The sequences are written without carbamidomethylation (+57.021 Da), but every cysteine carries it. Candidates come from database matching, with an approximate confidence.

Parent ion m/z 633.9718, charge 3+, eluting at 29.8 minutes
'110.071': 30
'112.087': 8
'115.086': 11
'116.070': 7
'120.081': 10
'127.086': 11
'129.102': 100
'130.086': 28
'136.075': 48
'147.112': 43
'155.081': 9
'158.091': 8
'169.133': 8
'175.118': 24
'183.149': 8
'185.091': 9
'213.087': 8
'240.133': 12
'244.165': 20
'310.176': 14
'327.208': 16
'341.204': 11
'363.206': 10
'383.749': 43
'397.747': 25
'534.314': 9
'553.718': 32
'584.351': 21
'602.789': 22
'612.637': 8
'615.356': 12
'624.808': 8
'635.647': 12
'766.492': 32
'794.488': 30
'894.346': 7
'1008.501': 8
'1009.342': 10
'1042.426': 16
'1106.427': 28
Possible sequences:
- RKELGPLPDDDDM[Oxidation]ASPK	very likely
Mods: oxidation on M13
Chemical formula: C79H130N22O30S
Organism: Homo sapiens
Neutral mass: 1898.894 Da
Order taken from the database: R1-G5, P8-D9, D10-S15
Peak assignments: 129.102 y1-H2O, 147.112 y1, 553.718 y10 2+, 766.492 a7, 794.488 b7, 130.086 y1-NH3, 1106.427 y10, 397.747 b7 2+, 584.351 b5, 244.165 y2, 1042.426 y10-CH4SO, 341.204 b6 2+, 112.087 imm(R-NH3), 612.637 prec-CH4SO 3+, 894.346 y8

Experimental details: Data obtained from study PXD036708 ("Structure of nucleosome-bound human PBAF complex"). Sampled organism(s): Homo sapiens. Structural study of the recombinant 13-subunit human PBAF chromatin remodeling complex bound to an in vitro acetylated nucleosome in the ADP-BeF3 state. Cross-linking mass spectrometry of the PBAF-nucleosome complex supported cryo-EM model building; the three runs are repeat injections of one cross-linked sample. Sample conditions: strain: Expi293F; material: purified recombinant PBAF complex bound to acetylated nucleosome; treatment: DSS cross-linking with ADP-BeF3. The proteins had been digested by trypsin. Precursors were fragmented using HCD; instrument: Q Exactive.